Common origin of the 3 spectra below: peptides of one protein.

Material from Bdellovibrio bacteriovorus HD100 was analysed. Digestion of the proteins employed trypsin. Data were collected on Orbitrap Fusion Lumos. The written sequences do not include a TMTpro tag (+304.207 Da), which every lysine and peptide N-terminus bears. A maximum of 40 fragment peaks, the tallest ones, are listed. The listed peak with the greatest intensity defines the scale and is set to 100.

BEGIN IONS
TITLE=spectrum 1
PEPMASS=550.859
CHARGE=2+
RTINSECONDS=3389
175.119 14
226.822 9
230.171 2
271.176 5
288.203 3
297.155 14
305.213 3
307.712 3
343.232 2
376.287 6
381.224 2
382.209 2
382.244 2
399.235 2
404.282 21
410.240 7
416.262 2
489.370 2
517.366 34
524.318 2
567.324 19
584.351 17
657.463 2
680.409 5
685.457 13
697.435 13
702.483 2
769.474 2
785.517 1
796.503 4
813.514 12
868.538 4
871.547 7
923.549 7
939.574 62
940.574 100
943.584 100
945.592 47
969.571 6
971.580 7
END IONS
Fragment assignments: 175.119 [y(1) +R]; 288.203 [y(2) +I]; 416.262 [y(3) +Q]; 584.351 [y(5) +PA]; 697.435 [y(6) +I]; 404.282 [b(1) +V]; 517.366 [b(2) +I]; 685.457 [b(4) +PA]; 813.514 [b(5) +Q]; 271.176 [y(2)-NH3]; 399.235 [y(3)-NH3]; 567.324 [y(5)-NH3]; 680.409 [y(6)-NH3]; 376.287 [a(1)]; 489.370 [a(2)]; 657.463 [a(4)]; 785.517 [a(5)]; 297.155 [int(PAQ)]; 410.240 [int(IPAQ)]; 305.213 [cleaved tag]
Top hit: VIPAQIR
Reliability: 99%
Lower-ranked matches: none close

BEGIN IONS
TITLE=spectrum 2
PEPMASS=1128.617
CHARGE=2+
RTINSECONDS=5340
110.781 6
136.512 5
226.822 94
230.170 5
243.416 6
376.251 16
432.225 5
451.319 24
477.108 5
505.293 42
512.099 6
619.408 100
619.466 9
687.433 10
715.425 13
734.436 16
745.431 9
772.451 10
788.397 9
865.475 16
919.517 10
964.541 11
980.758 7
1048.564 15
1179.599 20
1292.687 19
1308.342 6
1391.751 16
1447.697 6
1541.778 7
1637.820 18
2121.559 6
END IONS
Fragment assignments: 451.319 [y(1) +K]; 619.408 [y(3) +PA]; 734.436 [y(4) +D]; 865.475 [y(5) +M]; 964.541 [y(6) +V]; 376.251 [b(1) +A]; 505.293 [b(2) +E]; 715.425 [b(4) +PL]; 772.451 [b(5) +G]; 919.517 [b(6) +F]; 1048.564 [b(7) +E]; 1179.599 [b(8) +M]; 1292.687 [b(9) +I]; 1391.751 [b(10) +V]; 1637.820 [b(12) +MD]; 687.433 [a(4)]
Top hit: AEPLGFEMIVMDPAK
Reliability: 99%
Lower-ranked matches: none close

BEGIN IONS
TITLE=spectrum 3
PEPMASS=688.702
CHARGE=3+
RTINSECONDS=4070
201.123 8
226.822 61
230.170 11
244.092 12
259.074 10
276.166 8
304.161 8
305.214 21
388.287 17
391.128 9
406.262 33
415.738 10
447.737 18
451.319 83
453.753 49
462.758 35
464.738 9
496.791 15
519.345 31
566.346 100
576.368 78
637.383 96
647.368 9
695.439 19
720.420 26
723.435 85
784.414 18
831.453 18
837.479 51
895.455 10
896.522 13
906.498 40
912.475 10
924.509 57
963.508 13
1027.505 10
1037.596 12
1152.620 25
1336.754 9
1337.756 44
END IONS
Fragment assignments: 451.319 [y(1) +K]; 566.346 [y(2) +D]; 637.383 [y(3) +A]; 784.414 [y(4) +M(+15.99)]; 912.475 [y(5) +Q]; 1027.505 [y(6) +D]; 406.262 [b(1) +T]; 519.345 [b(2) +L]; 576.368 [b(3) +G]; 723.435 [b(4) +F]; 837.479 [b(5) +N]; 924.509 [b(6) +S]; 1037.596 [b(7) +L]; 1152.620 [b(8) +D]; 720.420 [y(4)-CH4SO]; 895.455 [y(5)-NH3]; 447.737 [y(5)-H2O²⁺]; 963.508 [y(6)-CH4SO]; 906.498 [b(6)-H2O]; 695.439 [a(4)]; 201.123 [int(SL)]; 244.092 [int(DQ)]; 391.128 [int(DQM(+15.99))]; 305.214 [cleaved tag]
Top hit: TLGFNSLDQM(+15.99)ADK
Reliability: 99%
Lower-ranked matches: none close

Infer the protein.
Glycine dehydrogenase (decarboxylating) (gcvP, Q6MPZ6).

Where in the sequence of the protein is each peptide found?
TLGFNSLDQMADK (30-42), VIPAQIR (43-49), AEPLGFEMIVMDPAK (189-203).

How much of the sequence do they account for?
Coverage = 35/958 residues = 4%.